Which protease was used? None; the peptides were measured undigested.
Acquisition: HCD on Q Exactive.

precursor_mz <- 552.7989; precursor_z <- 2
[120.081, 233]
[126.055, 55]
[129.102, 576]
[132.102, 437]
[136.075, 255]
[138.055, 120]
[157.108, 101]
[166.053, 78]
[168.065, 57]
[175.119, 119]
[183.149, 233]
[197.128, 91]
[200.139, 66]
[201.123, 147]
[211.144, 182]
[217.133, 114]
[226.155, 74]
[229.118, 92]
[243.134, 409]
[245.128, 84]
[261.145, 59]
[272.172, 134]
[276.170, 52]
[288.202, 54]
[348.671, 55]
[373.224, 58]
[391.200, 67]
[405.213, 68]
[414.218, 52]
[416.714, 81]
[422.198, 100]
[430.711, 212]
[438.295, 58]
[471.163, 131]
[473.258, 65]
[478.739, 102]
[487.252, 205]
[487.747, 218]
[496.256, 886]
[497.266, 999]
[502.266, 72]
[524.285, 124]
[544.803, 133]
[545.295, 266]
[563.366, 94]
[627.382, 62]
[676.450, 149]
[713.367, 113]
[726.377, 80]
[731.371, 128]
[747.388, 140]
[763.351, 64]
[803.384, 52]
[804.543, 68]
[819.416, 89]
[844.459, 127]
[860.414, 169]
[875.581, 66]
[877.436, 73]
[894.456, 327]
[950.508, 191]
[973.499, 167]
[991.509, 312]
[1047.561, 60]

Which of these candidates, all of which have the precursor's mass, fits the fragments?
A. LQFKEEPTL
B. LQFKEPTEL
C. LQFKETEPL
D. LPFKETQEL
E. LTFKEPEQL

D.

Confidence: 0.98
Assignments: imm. F at 120.08, y1 at 132.10, a2 at 183.15, b2 at 211.14, int PF-CO at 217.13, y2-H2O at 243.13, int PF at 245.13, y2 at 261.15, int FK at 276.17, int PFK at 373.22, int FKE at 405.21, b7-NH3 2+ at 414.22, b8-NH3 2+ at 478.74, b8 2+ at 487.25, y8-NH3 2+ at 487.75, y8 2+ at 496.26, int PFKE at 502.27, int PFKETQ at 731.37, y6 at 747.39, b7 at 844.46, y7-NH3 at 877.44, y7 at 894.46, b8 at 973.50, y8 at 991.51